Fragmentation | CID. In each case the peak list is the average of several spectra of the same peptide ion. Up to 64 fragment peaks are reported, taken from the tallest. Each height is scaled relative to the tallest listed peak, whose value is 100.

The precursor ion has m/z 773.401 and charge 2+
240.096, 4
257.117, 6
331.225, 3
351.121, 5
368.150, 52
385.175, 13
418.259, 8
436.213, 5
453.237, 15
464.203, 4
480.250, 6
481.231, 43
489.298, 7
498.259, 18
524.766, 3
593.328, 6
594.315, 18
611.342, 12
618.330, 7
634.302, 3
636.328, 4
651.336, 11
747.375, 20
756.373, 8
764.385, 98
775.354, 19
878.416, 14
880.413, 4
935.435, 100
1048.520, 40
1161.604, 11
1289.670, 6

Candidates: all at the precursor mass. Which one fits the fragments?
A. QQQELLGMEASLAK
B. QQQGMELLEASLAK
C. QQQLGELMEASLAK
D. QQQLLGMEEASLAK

D; QQQLLGMEEASLAK. Match counts for b and y ions: 8 for A, 8 for B, 11 for C and 15 for D.

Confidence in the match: 99%
Marked peaks: y3 = 331.225 | y4 = 418.259 | y5 = 489.298 | y6 = 618.330 | y7 = 747.375 | y8 = 878.416 | y9 = 935.435 | y10 = 1048.520 | y10 2+ = 524.766 | y11 = 1161.604 | y12 = 1289.670 | b2 = 257.117 | b3 = 385.175 | b4 = 498.259 | b5 = 611.342 | y12-H2O 2+ = 636.328 | b2-NH3 = 240.096 | b3-NH3 = 368.150 | b4-H2O = 480.250 | b4-NH3 = 481.231 | b5-H2O = 593.328 | b5-NH3 = 594.315 | b6-NH3 = 651.336 | p-H2O 2+ = 764.385